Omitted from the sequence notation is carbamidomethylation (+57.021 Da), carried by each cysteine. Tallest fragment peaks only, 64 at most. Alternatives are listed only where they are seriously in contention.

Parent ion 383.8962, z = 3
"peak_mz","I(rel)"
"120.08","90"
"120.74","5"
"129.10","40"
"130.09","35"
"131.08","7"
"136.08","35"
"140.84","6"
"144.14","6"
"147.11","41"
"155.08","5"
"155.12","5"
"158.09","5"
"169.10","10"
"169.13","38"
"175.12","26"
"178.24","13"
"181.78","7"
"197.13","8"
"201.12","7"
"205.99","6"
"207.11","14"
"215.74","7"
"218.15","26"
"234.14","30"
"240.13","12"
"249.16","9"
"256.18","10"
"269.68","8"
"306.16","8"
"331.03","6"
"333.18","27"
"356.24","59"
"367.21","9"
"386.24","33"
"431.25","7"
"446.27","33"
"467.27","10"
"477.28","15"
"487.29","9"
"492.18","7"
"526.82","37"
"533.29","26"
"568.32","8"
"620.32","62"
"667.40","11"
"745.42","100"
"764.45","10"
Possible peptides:
1) PVNRVPTPAAK [secure, 99%]
Chemical formula: C51H88N16O14
Monoisotopic mass: 1148.6666 Da
Precursor mass error: +0.2 ppm
Cleavages seen: 8 of 10
From protein: Nucleolar protein dao-5 isoform X1 (LOC113495465, A0A7E5VNZ1)
Species: Trichoplusia ni
Neutral mass: 1148.667 Da
Residues the ladder does not order: N3-R4, V5-P6
Ion assignments:
147.11 y1
218.15 y2
386.24 y4
487.29 y5
477.28 y9(2+)
526.82 y10(2+)
197.13 b2
467.27 b4
234.14 b4(2+)
764.45 b7
431.25 b8(2+)
129.10 y1-H2O
130.09 y1-NH3
201.12 y2-NH3
169.13 a2
240.13 int. PAA

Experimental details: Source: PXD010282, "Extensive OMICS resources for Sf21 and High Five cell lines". Organisms in this study: Spodoptera frugiperda and Trichoplusia ni. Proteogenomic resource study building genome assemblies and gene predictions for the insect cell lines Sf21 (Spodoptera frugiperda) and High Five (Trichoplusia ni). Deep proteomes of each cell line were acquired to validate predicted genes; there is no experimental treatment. Recorded for this sample: strain: High Five; material: cells; extract: tryptic peptides, high pH reversed-phase prefractionated; method: MaxQuant Andromeda peak list, HCD FTMS. The enzyme used for digestion was trypsin. Fragment peaks have been charge-reduced to 1+ wherever their charge could be determined.